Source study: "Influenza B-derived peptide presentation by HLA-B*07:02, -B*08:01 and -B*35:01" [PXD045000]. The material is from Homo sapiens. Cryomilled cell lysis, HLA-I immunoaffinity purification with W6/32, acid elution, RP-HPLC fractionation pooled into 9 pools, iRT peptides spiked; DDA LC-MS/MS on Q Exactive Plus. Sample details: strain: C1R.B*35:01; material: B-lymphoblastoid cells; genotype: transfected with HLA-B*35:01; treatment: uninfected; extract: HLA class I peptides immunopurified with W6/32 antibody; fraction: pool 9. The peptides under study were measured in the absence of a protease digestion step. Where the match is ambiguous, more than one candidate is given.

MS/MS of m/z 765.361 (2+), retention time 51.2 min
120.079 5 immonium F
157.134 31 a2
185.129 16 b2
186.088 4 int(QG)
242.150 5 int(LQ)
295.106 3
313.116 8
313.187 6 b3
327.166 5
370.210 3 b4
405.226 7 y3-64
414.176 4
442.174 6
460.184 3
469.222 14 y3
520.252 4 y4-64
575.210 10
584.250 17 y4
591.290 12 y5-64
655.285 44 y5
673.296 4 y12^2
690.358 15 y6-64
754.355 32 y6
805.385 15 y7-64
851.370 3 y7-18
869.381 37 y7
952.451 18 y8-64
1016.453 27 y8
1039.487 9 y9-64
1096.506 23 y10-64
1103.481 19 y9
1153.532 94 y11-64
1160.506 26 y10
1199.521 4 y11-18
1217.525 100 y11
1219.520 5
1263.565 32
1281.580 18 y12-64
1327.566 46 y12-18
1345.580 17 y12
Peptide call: ALQGGSFDVADRM(ox)F, 0.99
Modifications: oxidation on M13 | Molecular formula: C66H100N18O22S | Monoisotopic mass: 1528.6980 Da | Matched intensity: 90% | Backbone bonds with an ion: 10 of 13 | Protein match: WD repeat- and FYVE domain-containing protein 4 (WDFY4, Q6ZS81) | Position in protein: 2657-2670 | Neutral mass: 1528.707 Da | Residues the ladder does not order: A1-L2, R12-F14